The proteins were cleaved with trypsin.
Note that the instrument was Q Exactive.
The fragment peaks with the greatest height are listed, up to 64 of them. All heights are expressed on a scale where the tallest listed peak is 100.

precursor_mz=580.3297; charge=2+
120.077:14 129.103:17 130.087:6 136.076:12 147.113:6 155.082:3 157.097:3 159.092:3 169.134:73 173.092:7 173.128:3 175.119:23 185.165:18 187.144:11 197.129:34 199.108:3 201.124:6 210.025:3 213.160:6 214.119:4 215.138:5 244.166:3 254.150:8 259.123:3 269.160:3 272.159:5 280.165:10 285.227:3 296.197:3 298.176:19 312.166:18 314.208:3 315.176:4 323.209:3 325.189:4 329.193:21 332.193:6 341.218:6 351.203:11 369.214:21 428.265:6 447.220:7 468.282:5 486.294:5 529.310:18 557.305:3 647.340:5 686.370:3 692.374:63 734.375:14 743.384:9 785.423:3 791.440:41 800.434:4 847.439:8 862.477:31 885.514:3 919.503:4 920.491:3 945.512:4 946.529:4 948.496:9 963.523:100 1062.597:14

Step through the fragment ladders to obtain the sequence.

The precursor has m/z 580.3297 and charge 2+, which gives a neutral mass of 1158.645 Da.

The y series is read from the C-terminus and starts from water plus a proton (19.018):
y1 175.119: +156.101 = R
y3 329.193: +154.074 = a gap that could be G + P
y4 428.265: +99.072 = V
y5 529.310: +101.045 = T
y6 692.374: +163.064 = Y
y7 791.440: +99.066 = V
y8 862.477: +71.037 = A
y9 963.523: +101.046 = T
y10 1062.597: +99.074 = V
The gap from the last y ion to the whole peptide (MH+) is 97.06, which corresponds to P

b series, reading in from the N-terminus, initial value a proton (1.007):
b2 197.129: +196.122 = a gap that could be P + V
b3 298.176: +101.047 = T
b4 369.214: +71.038 = A
b5 468.282: +99.068 = V

So far the sequence reads PVTAVYTV{154.074}R, with masses in place of the unread parts.

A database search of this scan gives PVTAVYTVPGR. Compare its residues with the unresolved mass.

- PG: calculated 154.074, observed 154.074
Peptide mass: 1158.640 Da (calculated).

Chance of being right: 0.99
Annotated peaks:
- imm Y, 136.076
- PG internal, 155.082
- a_2, 169.134
- TA internal, 173.092
- VT-CO internal, 173.128
- y_1, 175.119
- b_2, 197.129
- VT internal, 201.124
- VPG internal, 254.150
- VTA internal, 272.159
- b_3-H2O, 280.165
- b_3, 298.176
- y_3-NH3, 312.166
- y_3, 329.193
- a_4, 341.218
- b_4-H2O, 351.203
- b_4, 369.214
- y_4, 428.265
- b_5, 468.282
- y_5, 529.310
- y_6, 692.374
- y_7, 791.440
- y_8, 862.477
- y_9-H2O, 945.512
- y_9, 963.523
- y_10, 1062.597